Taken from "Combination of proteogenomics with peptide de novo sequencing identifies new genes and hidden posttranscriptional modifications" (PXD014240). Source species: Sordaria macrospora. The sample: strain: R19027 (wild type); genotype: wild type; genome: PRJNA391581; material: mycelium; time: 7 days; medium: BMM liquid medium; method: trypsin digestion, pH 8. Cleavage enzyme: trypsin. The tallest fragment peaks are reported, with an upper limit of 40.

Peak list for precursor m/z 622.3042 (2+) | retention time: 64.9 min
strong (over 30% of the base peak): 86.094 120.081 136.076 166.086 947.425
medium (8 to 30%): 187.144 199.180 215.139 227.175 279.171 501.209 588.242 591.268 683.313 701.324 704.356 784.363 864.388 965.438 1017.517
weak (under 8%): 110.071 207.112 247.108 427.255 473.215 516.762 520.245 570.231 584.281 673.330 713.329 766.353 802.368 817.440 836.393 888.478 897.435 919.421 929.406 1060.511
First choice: YAEHSLYTLF, probability 0.99
Modifications: none | Theoretical neutral mass: 1242.5921 Da | Share of listed intensity explained: 78% | Cleavages seen: 6 of 9 | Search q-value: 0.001 | From protein: Trehalose-6-phosphate phosphatase (SMACR_07606, A0A8S9A197) | Taxon: Sordaria macrospora | Neutral mass: 1242.594 Da | Residues the ladder does not order: Y1-H4
Peak labels: 86.094 Imm-L/I | 110.071 Imm-H | 120.081 Imm-F | 136.076 Imm-Y | 166.086 y1 | 187.144 internal-TL-28 | 207.112 a2 | 215.139 internal-TL | 279.171 y2 | 473.215 a4 | 501.209 b4 | 570.231 b5-18 | 588.242 b5 | 673.330 a6 | 683.313 b6-18 | 701.324 b6 | 836.393 a7 | 864.388 b7 | 947.425 b8-18 | 965.438 b8 | 1060.511 b9-18